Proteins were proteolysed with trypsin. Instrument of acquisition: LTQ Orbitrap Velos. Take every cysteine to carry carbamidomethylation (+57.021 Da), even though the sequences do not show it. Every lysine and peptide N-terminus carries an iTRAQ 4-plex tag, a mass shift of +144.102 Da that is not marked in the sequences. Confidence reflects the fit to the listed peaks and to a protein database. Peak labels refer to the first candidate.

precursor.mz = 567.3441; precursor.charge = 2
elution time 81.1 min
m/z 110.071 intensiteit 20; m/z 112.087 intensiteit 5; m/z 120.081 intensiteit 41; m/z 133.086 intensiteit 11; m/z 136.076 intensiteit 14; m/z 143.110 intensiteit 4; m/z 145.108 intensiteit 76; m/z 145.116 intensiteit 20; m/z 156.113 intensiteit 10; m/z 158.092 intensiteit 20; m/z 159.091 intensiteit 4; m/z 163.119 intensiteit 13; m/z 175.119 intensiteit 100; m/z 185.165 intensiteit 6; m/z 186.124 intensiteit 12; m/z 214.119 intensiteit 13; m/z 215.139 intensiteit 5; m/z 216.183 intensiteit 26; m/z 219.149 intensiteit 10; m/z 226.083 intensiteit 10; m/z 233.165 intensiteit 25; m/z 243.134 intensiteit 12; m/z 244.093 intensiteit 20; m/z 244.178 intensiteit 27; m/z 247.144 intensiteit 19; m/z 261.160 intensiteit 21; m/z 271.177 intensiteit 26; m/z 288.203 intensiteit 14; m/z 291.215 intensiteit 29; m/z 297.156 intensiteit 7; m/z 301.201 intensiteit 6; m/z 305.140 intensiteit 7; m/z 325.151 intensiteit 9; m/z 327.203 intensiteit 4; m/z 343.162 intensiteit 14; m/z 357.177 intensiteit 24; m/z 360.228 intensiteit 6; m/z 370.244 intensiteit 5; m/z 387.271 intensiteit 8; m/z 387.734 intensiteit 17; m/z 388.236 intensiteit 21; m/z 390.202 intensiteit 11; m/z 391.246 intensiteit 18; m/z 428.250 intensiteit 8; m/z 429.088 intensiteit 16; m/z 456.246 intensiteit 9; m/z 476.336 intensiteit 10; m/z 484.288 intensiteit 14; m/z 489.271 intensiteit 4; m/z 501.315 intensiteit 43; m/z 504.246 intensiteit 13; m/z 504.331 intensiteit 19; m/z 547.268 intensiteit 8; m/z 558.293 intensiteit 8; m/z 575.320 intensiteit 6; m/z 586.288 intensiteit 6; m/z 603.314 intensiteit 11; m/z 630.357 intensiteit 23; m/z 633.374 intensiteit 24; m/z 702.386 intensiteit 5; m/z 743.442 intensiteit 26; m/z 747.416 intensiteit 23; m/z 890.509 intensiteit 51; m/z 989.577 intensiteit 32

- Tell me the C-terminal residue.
  Residue: arginine (R).

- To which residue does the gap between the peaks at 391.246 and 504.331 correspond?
  The residue matching the gap of 113.085 is leucine or isoleucine (L/I), residue mass 113.084.

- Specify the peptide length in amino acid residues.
  Residue count: 8.

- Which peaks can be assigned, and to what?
  175.119: y1 +R, 288.203: y2 +I, 387.271: y3 +V, 501.315: y4 +N, 630.357: y5 +E, 743.442: y6 +L, 890.509: y7 +F, 244.178: b1 +V, 391.246: b2 +F, 504.331: b3 +L, 633.374: b4 +E, 747.416: b5 +N, 158.092: y1-NH3, 271.177: y2-NH3, 370.244: y3-NH3, 484.288: y4-NH3, 216.183: a1, 476.336: a3, 186.124: internal NV-CO, 214.119: internal NV, 215.139: internal LE-CO, 226.083: internal EN-H2O, 233.165: internal FL-CO, 243.134: internal LE, 244.093: internal EN, 261.160: internal FL, 325.151: internal ENV-H2O, 327.203: internal NVI, 343.162: internal ENV, 357.177: internal LEN, 390.202: internal FLE, 456.246: internal LENV, 504.246: internal FLEN, 112.087: imm. R-NH3, 120.081: imm. F, 145.108: intact tag

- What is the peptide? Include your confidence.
  VFLENVIR - very high

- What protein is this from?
  Histone H4 (H4C1, P62805), residues 61 to 68.

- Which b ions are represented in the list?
  b1, b2, b3, b4 and b5.

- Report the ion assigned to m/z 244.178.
  m/z 244.178 is labelled b1, which refers to the first residue (V), charge 1+.